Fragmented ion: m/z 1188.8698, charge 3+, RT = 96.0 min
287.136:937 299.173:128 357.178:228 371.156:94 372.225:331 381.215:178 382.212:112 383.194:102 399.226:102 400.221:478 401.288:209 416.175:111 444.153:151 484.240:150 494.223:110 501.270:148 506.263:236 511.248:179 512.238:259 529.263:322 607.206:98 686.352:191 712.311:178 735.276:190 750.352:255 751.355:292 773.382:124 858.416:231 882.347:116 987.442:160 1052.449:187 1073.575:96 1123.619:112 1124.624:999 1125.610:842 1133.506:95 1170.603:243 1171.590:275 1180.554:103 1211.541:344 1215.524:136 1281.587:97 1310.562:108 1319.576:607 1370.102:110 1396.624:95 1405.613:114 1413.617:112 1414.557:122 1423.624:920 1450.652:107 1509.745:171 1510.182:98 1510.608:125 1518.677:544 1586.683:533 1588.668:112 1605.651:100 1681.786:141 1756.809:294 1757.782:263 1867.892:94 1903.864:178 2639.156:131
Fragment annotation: 858.416 -> y7, 987.442 -> y8, 494.223 -> y8 2+, 1211.541 -> y10, 1423.624 -> y12, 712.311 -> y12 2+, 1586.683 -> y13, 1756.809 -> y15, 1903.864 -> y16, 1319.576 -> y22 2+, 1370.102 -> y23 2+, 1413.617 -> y24 2+, 1518.677 -> y26 2+, 287.136 -> b3, 400.221 -> b4, 529.263 -> b5, 1405.613 -> y12-H2O, 1681.786 -> y14-H2O, 1310.562 -> y22-H2O 2+, 1510.182 -> y26-NH3 2+, 382.212 -> b4-H2O, 383.194 -> b4-NH3, 511.248 -> b5-H2O, 512.238 -> b5-NH3, 372.225 -> a4, 501.270 -> a5, 299.173 -> int(ANL), 357.178 -> int(NLE), 399.226 -> int(PLST), 444.153 -> int(PGC[+57.0215]E), 735.276 -> int(PGC[+57.0215]EYQ)
Likeliest peptide: TANLEPLSTPGC[+57.0215]EYQFGIYPDSHEC[+57.0215]STSYIK, 90%
Modifications: carbamidomethylation on C12 and carbamidomethylation on C25
Formula: C156H230N38O54S2
Theoretical neutral mass: 3563.5861 Da
Precursor error: +0.4 ppm
Cleavages seen: 13 of 30
Organism: Bombyx mori

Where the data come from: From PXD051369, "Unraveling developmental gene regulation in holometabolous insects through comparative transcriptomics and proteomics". Organism of origin: Bombyx mori. Experimental condition: material: whole animal; time: pupa, day 3 post-pupation; stage: pupa. Proteins were proteolysed with trypsin. The mass spectrometer used was Orbitrap Exploris 480, with HCD as the fragmentation method.